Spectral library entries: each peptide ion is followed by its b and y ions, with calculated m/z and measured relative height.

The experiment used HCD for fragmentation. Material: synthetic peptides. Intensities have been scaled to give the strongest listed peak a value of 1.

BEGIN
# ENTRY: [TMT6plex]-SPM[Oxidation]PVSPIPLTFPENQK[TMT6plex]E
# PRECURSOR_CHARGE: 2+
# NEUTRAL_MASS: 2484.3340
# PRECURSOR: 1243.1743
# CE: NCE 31
1925.058|0.090 y15+
1852.972|0.020 b15+
1828.005|0.010 y14+
1738.929|0.020 b14+
1728.937|0.230 y13+
1641.905|0.360 y12+
1544.852|0.030 y11+
1512.833|0.120 b12+
1431.768|1.000 y10+
1365.765|0.070 b11+
1334.715|0.030 y9+
1264.717|0.090 b10+
1221.631|0.270 y8+
1169.648|0.280 b17++
1120.584|0.300 y7+
1085.077|0.530 y17++
1054.580|0.520 b8+
1036.550|0.020 y16++
973.515|0.920 y6+
963.033|0.200 y15++
941.496|0.020 b7+
876.462|0.030 y5+
864.972|0.050 y13++
844.444|0.360 b6+
821.456|0.040 y12++
757.412|0.320 b5+
747.420|0.220 y4+
716.388|0.070 y10++
658.343|0.020 b4+
633.377|0.090 y3+
561.290|0.320 b3+
505.318|0.140 y2+
317.202|0.360 b1+
END

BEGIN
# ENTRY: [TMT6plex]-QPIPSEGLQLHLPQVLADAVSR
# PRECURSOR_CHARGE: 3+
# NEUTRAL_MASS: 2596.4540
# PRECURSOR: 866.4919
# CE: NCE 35
1546.870|0.010 y14+
1429.800|0.020 b11+
1418.811|0.030 y13+
1305.727|0.100 y12+
1292.741|0.220 b10+
1179.657|0.190 b9+
1168.668|0.170 y11+
1120.624|0.020 y21++
1055.584|1.000 y10+
1051.599|0.140 b8+
1015.555|0.030 y19++
958.532|0.040 y9+
938.514|0.210 b7+
934.036|0.010 b15++
881.493|0.090 b6+
830.473|0.050 y8+
771.946|0.050 b12++
752.450|0.040 b5+
731.405|0.070 y7+
715.404|0.150 b11++
653.367|0.010 y12++
618.321|0.040 y6+
568.366|0.390 b3+
547.283|0.020 y5+
455.282|0.020 b2+
432.257|0.250 y4+
358.229|0.240 b1+
262.151|0.010 y2+
175.119|0.060 y1+
END

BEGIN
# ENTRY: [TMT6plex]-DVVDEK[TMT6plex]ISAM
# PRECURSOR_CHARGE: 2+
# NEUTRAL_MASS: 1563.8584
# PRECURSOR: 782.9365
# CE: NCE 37
1220.676|0.220 y9+
1144.661|0.050 b6+
1121.607|0.220 y8+
1022.539|0.280 y7+
907.512|0.510 y6+
787.404|0.310 b5+
778.469|0.240 y5+
708.411|0.240 b9++
672.892|0.490 b8++
658.361|1.000 b4+
629.376|0.330 b7++
572.834|0.720 b6++
543.334|0.300 b3+
444.266|0.370 b2+
345.197|0.650 b1+
END

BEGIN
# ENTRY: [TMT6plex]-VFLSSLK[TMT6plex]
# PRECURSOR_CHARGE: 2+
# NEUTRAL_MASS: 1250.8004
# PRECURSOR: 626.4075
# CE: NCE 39
923.576|0.580 y6+
876.539|0.090 b6+
776.508|0.290 y5+
763.455|0.170 b5+
676.423|0.230 b4+
663.424|0.570 y4+
589.391|0.380 b3+
576.392|0.310 y3+
489.360|0.210 y2+
476.307|0.640 b2+
376.276|0.560 y1+
329.239|1.000 b1+
END

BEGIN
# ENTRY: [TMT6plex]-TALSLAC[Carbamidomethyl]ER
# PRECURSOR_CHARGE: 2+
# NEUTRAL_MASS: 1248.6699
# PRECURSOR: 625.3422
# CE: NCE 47
919.467|0.080 y8+
848.429|0.040 y7+
786.492|0.100 b6+
735.345|0.100 y6+
715.455|0.210 b5+
648.313|0.080 y5+
602.371|0.810 b4+
535.229|0.090 y4+
515.339|0.500 b3+
464.192|0.080 y3+
402.255|0.620 b2+
331.218|0.480 b1+
304.162|0.150 y2+
175.119|1.000 y1+
END

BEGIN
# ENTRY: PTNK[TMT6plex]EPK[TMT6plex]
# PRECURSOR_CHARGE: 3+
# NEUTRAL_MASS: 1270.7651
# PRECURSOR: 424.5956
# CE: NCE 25
602.371|0.140 y3+
587.863|0.470 y6++
537.340|0.520 y5++
480.318|0.110 y4++
473.328|1.000 y2+
448.756|0.020 b6++
400.229|0.780 b5++
376.276|0.170 y1+
335.708|0.340 b4++
313.151|0.020 b3+
237.168|0.050 y2++
199.108|0.120 b2+
END

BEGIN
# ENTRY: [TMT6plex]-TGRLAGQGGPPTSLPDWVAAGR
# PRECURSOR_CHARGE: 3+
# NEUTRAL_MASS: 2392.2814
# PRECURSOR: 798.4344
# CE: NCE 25
1366.711|0.030 y13+
1269.659|0.090 y12+
1172.606|0.050 y11+
1110.092|0.090 b21++
1081.581|0.060 b20++
1071.558|0.060 y10+
1046.063|0.040 b19++
1027.585|0.110 b9+
1010.544|0.180 b18++
984.526|0.050 y9+
970.563|0.030 b8+
961.010|0.060 b17++
925.481|0.030 y19++
871.442|0.360 y8+
867.970|1.000 b16++
761.931|0.500 b14++
712.370|0.050 y14++
705.389|0.140 b13++
683.859|0.240 y13++
661.873|0.100 b12++
659.362|0.560 y6+
562.822|0.180 b10++
514.296|0.150 b9++
485.785|0.030 b8++
457.274|0.030 b7++
436.225|0.090 y8++
393.245|0.020 b6++
374.215|0.050 y4+
331.218|0.020 b1+
303.178|0.020 y3+
175.119|0.080 y1+
END

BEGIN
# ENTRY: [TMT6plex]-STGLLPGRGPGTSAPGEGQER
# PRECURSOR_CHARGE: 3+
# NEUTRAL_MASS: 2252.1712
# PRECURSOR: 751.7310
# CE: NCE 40
1242.571|0.230 y13+
1185.549|0.130 y12+
1088.497|0.090 y11+
1040.037|0.120 b20++
1031.475|0.100 y10+
968.995|0.040 y20++
930.428|0.200 y9+
918.472|0.030 y19++
911.486|0.040 b18++
889.961|0.030 y18++
882.976|0.060 b17++
855.514|0.080 b7+
843.396|0.180 y8+
818.454|0.050 b16++
776.877|0.070 y16++
772.358|0.490 y7+
741.417|0.130 b14++
705.899|0.150 b13++
701.440|0.800 b5+
675.306|0.110 y6+
621.789|0.020 y13++
618.284|0.030 y5+
588.355|1.000 b4+
534.822|0.020 b9++
506.311|0.130 b8++
489.242|0.540 y4+
475.271|0.430 b3+
432.220|0.050 y3+
418.250|0.120 b2+
386.683|0.050 y7++
317.202|0.260 b1+
304.162|0.070 y2+
175.119|0.920 y1+
END

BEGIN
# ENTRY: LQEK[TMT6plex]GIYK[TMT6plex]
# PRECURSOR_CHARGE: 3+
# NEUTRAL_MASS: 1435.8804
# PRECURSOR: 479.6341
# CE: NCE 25
709.445|0.210 y4+
662.405|0.070 y7++
652.423|0.060 y3+
598.376|0.820 y6++
539.339|1.000 y2+
533.855|0.330 y5++
449.782|0.150 b6++
393.240|0.130 b5++
376.276|0.370 y1+
371.193|0.040 b3+
364.729|0.160 b4++
242.150|0.260 b2+
END